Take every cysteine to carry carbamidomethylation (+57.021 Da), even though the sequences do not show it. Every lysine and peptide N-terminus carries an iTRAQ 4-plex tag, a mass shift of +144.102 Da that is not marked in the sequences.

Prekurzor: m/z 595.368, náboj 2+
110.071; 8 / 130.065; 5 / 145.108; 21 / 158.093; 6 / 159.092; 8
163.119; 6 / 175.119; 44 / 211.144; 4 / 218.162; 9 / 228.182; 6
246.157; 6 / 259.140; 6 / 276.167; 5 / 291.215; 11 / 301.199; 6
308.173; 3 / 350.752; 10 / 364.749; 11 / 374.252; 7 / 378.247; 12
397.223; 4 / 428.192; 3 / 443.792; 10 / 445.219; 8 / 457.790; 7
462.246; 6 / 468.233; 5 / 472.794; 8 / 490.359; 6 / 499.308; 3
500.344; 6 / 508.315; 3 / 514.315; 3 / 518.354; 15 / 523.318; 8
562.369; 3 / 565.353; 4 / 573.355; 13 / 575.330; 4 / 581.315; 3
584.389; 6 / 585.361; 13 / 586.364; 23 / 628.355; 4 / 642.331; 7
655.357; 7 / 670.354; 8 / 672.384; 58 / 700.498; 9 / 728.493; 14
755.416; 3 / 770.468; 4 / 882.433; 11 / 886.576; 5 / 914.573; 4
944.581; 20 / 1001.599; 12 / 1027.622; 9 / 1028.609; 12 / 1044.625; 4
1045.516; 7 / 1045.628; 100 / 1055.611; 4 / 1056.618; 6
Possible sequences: {"TKPIWTR": 0.99}
Modified residues: only the fixed ones
Molecular formula: C50[13C]6H92N14[15N]2O12
Calculated monoisotopic mass: 1188.7223 Da
Bonds covered: 6 of 6
Measured neutral mass: 1188.721 Da
Peak assignments: 175.119 -> y1; 276.167 -> y2; 462.246 -> y3; 575.330 -> y4; 672.384 -> y5; 944.581 -> y6; 472.794 -> y6++; 246.157 -> b1; 518.354 -> b2; 728.493 -> b4; 364.749 -> b4++; 914.573 -> b5; 457.790 -> b5++; 508.315 -> b6++; 158.093 -> y1-NH3; 259.140 -> y2-NH3; 445.219 -> y3-NH3; 655.357 -> y5-NH3; 500.344 -> b2-H2O; 499.308 -> b6-H2O++; 218.162 -> a1; 490.359 -> a2; 700.498 -> a4; 886.576 -> a5; 586.364 -> precursor-H2O++; 211.144 -> internal-PI; 397.223 -> internal-PIW; 159.092 -> imm. W; 145.108 -> tag ion

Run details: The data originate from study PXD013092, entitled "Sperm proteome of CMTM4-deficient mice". The sample was prepared from Mus musculus. enzyme=trypsin. Acquired on Q Exactive.